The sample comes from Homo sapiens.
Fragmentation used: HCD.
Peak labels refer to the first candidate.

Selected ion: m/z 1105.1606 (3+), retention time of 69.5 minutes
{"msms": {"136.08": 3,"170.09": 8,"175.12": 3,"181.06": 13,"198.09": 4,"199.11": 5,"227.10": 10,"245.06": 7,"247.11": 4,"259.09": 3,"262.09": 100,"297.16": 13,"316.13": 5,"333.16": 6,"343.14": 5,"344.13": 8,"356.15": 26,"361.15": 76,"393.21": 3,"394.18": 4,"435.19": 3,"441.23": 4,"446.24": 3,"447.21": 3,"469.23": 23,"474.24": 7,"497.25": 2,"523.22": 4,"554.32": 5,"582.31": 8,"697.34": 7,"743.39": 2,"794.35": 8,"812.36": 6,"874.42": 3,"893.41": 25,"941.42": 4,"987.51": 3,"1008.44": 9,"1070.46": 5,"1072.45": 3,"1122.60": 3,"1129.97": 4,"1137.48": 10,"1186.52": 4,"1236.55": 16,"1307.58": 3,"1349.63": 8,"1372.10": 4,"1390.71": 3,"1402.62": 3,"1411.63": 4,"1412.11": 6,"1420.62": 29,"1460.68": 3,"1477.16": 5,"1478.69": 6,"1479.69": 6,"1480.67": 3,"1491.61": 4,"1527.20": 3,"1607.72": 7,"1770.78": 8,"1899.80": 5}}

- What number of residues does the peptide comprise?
  27 residues long.

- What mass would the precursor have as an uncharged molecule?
  The neutral mass is 3312.460 Da, from (m/z − 1.00728) × 3.

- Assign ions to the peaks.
  394.18 is y3 | 523.22 is y4 | 794.35 is y6 | 893.41 is y7 | 447.21 is y7 2+ | 1008.44 is y8 | 1137.48 is y9 | 1236.55 is y10 | 1349.63 is y11 | 1478.69 is y12 | 1607.72 is y13 | 1770.78 is y14 | 1072.45 is y17 2+ | 1129.97 is y18 2+ | 1186.52 is y19 2+ | 1307.58 is y21 2+ | 1372.10 is y22 2+ | 1420.62 is y23 2+ | 1477.16 is y24 2+ | 262.09 is b2 | 361.15 is b3 | 474.24 is b4 | 1460.68 is y12-H2O | 941.42 is y15-H2O 2+ | 1411.63 is y23-H2O 2+ | 1412.11 is y23-NH3 2+ | 198.09 is b2-CH4SO | 245.06 is b2-NH3 | 297.16 is b3-CH4SO | 343.14 is b3-H2O | 344.13 is b3-NH3 | 1479.69 is b13-CH4SO | 333.16 is a3 | 446.24 is a4 | 199.11 is internal-PE-CO | 227.10 is internal-PE | 247.11 is internal-M[Oxidation]V | 259.09 is internal-EE | 356.15 is internal-PEE | 469.23 is internal-LPEE | 582.31 is internal-PEELL | 697.34 is internal-PEELLD | 136.08 is imm Y

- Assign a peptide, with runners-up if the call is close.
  {"NM[Oxidation]VLPEELLDDEEYEEIVEDVRDEC[Carbamidomethyl]SK": "99%"}

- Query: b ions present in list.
  b2, b3 and b4.

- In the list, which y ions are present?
  y3, y4, y6, y7, y8, y9, y10, y11, y12, y13, y14, y17, y18, y19, y21, y22, y23 and y24.

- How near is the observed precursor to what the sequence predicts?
  That is an error of +1.9 ppm, since the calculated m/z is 1105.1585.